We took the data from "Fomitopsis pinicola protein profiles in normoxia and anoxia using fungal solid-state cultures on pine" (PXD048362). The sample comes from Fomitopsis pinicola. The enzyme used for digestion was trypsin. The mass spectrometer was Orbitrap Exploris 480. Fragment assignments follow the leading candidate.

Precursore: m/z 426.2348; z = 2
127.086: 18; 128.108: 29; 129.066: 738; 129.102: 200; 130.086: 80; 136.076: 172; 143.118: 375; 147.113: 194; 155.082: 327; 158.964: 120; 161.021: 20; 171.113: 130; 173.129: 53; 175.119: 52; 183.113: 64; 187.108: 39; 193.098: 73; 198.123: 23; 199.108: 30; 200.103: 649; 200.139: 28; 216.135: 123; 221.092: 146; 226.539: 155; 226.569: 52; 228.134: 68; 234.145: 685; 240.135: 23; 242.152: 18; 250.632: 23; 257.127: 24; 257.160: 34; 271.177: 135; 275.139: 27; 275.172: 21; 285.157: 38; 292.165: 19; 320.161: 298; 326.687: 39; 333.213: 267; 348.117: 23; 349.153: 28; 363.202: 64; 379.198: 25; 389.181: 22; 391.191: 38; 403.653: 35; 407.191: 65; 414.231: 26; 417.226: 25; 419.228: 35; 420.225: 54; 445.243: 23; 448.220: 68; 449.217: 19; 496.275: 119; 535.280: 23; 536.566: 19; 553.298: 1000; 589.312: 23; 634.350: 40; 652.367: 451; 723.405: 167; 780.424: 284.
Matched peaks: 147.113 [y1]; 234.145 [y2]; 333.213 [y3]; 496.275 [y4]; 553.298 [y5]; 652.367 [y6]; 326.687 [y6 2+]; 723.405 [y7]; 780.424 [y8]; 129.066 [b2]; 200.103 [b3]; 129.102 [y1-H2O]; 130.086 [y1-NH3]; 216.135 [y2-H2O]; 634.350 [y6-H2O]; 417.226 [prec-H2O 2+]; 143.118 [int. AV-CO]; 171.113 [int. AV]; 187.108 [int. VS]; 193.098 [int. GY-CO]; 221.092 [int. GY]; 228.134 [int. GAV]; 285.157 [int. GAVG]; 320.161 [int. VGY]; 407.191 [int. GYVS]; 419.228 [int. VGYV]; 136.076 [imm Y]
Possible identities:
- AGAVGYVSK	very strong
Chemical formula: C38H62N10O12
Explained intensity: 78%
Bonds covered: 8 of 8
Protein: ATP citrate synthase (FOMPIDRAFT_1136654, S8F2S2)
Location: 307-315